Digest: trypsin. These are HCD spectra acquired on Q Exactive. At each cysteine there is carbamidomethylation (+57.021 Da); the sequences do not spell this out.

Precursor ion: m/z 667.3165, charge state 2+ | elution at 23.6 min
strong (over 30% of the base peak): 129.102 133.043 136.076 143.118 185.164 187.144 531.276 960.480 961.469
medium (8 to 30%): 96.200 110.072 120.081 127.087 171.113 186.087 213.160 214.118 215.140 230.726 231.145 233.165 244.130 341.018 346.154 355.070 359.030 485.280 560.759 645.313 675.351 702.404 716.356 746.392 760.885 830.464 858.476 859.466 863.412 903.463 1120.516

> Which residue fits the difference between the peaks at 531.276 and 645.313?
Gap: 114.037 | Match: asparagine (N) | Residue mass: 114.043

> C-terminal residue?
K, that is, lysine.

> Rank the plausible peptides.
GGVCPFANPEGTK (confidence 99%)

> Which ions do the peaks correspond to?
531.276: y5, 645.313: y6, 716.356: y7, 863.412: y8, 960.480: y9, 1120.516: y10, 560.759: y10 2+, 214.118: b3, 129.102: y1-H2O, 120.081: immonium F, 133.043: immonium C(cam)

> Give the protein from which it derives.
YbaK/proline--tRNA ligase associated domain protein (ANACAC_01284, B0MCJ3, Anaerostipes caccae), residues 100 to 112.

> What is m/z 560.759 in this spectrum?
m/z 560.759 is assigned as y10 2+, that is, the last 10 residues (CPFANPEGTK), charge 2+.

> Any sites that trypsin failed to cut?
Missed cleavages: none.